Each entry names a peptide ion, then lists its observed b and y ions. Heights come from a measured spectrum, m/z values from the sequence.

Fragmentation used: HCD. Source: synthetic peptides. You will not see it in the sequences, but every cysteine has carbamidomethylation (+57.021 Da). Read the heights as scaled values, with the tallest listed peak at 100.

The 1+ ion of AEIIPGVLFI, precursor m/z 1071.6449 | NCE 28
201.087 / 7 <b2+>
314.171 / 32 <b3+>
427.255 / 6 <b4+>
645.397 / 100 <y6+>
680.398 / 24 <b7+>
758.481 / 8 <y7+>
793.482 / 8 <b8+>
940.550 / 13 <b9+>

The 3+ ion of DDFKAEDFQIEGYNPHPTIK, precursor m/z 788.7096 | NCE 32
147.113 / 19 <y1+>
231.061 / 18 <b2+>
260.197 / 15 <y2+>
298.182 / 5 <y5++>
346.708 / 10 <y6++>
361.245 / 11 <y3+>
378.130 / 6 <b3+>
458.297 / 100 <y4+>
484.703 / 8 <b8++>
485.261 / 3 <y8++>
506.225 / 6 <b4+>
548.733 / 11 <b9++>
577.262 / 19 <b5+>
595.356 / 18 <y5+>
692.409 / 71 <y6+>
698.307 / 12 <b12++>
706.304 / 20 <b6+>
806.452 / 21 <y7+>
821.331 / 74 <b7+>
894.434 / 5 <y15++>
968.400 / 24 <b8+>
1026.537 / 67 <y9+>
1096.458 / 36 <b9+>
1155.579 / 53 <y10+>
1209.542 / 9 <b10+>
1268.663 / 26 <y11+>
1395.606 / 7 <b12+>

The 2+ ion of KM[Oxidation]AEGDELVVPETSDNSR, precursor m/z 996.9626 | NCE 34
175.119 / 5 <y1+>
262.151 / 2 <y2+>
276.138 / 5 <b2+>
347.175 / 2 <b3+>
376.194 / 22 <y3+>
476.217 / 2 <b4+>
491.221 / 2 <y4+>
533.239 / 1 <b5+>
578.253 / 4 <y5+>
648.266 / 3 <b6+>
679.301 / 12 <y6+>
777.308 / 2 <b7+>
808.343 / 4 <y7+>
809.369 / 2 <b15++>
890.392 / 4 <b8+>
905.396 / 100 <y8+>
989.461 / 6 <b9+>
1004.464 / 36 <y9+>
1088.529 / 4 <b10+>
1103.533 / 20 <y10+>
1216.617 / 10 <y11+>
1345.659 / 6 <y12+>
1460.686 / 1 <y13+>
1517.708 / 2 <y14+>

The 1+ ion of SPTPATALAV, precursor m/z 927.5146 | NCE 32
185.092 / 29 <b2+>
189.123 / 6 <y2+>
286.140 / 41 <b3+>
302.207 / 6 <y3+>
474.292 / 5 <y5+>
555.277 / 38 <b6+>
626.314 / 100 <b7+>
642.382 / 87 <y7+>
739.398 / 74 <b8+>
743.430 / 5 <y8+>
810.436 / 42 <b9+>
840.483 / 3 <y9+>

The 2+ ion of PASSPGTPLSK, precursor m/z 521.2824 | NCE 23
147.113 / 2 <y1+>
169.097 / 59 <b2+>
234.145 / 7 <y2+>
256.129 / 21 <b3+>
343.161 / 35 <b4+>
350.205 / 4 <y7++>
444.282 / 17 <y4+>
598.283 / 10 <b7+>
602.351 / 3 <y6+>
699.404 / 77 <y7+>
786.436 / 20 <y8+>
808.420 / 3 <b9+>
873.468 / 100 <y9+>
895.452 / 2 <b10+>
944.505 / 27 <y10+>

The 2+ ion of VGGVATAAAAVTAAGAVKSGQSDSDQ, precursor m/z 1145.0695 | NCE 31
147.076 / 14 <y1+>
214.119 / 38 <b3+>
262.103 / 10 <y2+>
313.187 / 19 <b4+>
384.224 / 35 <b5+>
485.272 / 30 <b6+>
551.194 / 9 <y5+>
556.309 / 41 <b7+>
627.346 / 28 <b8+>
698.383 / 41 <b9+>
736.274 / 8 <y7+>
769.420 / 46 <b10+>
823.306 / 24 <y8+>
868.489 / 10 <b11+>
951.401 / 93 <y9+>
1050.470 / 41 <y10+>
1121.507 / 25 <y11+>
1178.528 / 78 <y12+>
1249.566 / 61 <y13+>
1320.603 / 45 <y14+>
1421.650 / 100 <y15+>
1520.719 / 56 <y16+>
1591.756 / 46 <y17+>
1662.793 / 43 <y18+>
1733.830 / 21 <y19+>
1804.867 / 20 <y20+>
1905.915 / 7 <y21+>

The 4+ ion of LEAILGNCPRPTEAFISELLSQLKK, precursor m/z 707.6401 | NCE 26
147.113 / 7 <y1+>
243.134 / 77 <b2+>
275.208 / 2 <y2+>
314.171 / 52 <b3+>
388.292 / 1 <y3+>
427.255 / 23 <b4+>
479.800 / 1 <y8++>
516.350 / 2 <y4+>
523.316 / 3 <y9++>
540.339 / 5 <b5+>
579.858 / 4 <y10++>
603.382 / 7 <y5+>
653.392 / 4 <y11++>
706.386 / 2 <y18+++>
716.466 / 8 <y6+>
744.400 / 7 <y19+++>
763.407 / 65 <y20+++>
801.102 / 83 <y21+++>
829.551 / 4 <y7+>
835.422 / 3 <b15++>
838.796 / 32 <y22+++>
862.476 / 100 <y23+++>
905.490 / 12 <y24+++>
930.533 / 3 <y16++>
935.480 / 2 <b17++>
958.593 / 3 <y8+>
979.060 / 3 <y17++>
1045.625 / 9 <y9+>
1144.607 / 4 <y20++>
1158.709 / 1 <y10+>
1201.149 / 3 <y21++>